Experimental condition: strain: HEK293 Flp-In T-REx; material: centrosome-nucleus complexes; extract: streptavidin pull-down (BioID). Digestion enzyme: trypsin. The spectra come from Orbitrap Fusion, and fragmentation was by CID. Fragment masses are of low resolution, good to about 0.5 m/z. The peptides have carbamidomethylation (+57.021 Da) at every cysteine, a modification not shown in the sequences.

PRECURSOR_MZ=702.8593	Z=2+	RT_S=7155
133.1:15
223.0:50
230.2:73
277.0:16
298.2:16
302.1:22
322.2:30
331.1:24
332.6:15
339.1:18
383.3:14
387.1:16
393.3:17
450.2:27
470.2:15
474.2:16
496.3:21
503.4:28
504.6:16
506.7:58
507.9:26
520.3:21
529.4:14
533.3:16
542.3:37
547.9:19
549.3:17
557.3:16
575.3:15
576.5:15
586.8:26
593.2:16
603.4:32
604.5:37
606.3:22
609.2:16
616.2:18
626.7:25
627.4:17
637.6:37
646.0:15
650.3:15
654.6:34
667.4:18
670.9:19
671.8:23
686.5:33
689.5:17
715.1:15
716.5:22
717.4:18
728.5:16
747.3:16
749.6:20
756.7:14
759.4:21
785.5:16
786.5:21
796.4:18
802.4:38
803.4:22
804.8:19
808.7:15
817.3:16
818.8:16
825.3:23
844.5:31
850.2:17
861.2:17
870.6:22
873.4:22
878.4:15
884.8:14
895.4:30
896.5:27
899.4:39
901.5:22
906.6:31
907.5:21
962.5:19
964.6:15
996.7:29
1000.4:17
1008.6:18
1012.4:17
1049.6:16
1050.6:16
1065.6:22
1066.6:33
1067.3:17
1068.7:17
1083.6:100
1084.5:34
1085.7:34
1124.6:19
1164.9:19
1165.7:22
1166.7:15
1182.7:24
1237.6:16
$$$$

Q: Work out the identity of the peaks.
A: 223.0 y2 +GF | 322.2 y3 +V | 393.3 y4 +A | 603.4 y6 +PL | 717.4 y7 +N | 575.3 b7 | 802.4 b9 +LN | 899.4 b10 +P | 1083.6 b12 +LA | 470.2 b6-H2O | 557.3 b7-H2O | 1065.6 b12-H2O | 1066.6 b12-NH3 | 803.4 b9 13C | 1084.5 b12 13C

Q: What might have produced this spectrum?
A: GAGNTSSLNPLAVGF
Confidence: 99%

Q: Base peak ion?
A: m/z 1083.6 corresponds to b12, i.e. the first 12 residues (GAGNTSSLNPLA), charge 1+.

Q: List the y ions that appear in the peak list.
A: y2, y3, y4, y6 and y7.

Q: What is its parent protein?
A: Chromodomain-helicase-DNA-binding protein 7 (CHD7, Q9P2D1), residues 2136 to 2150.

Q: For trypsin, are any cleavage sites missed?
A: Zero missed sites.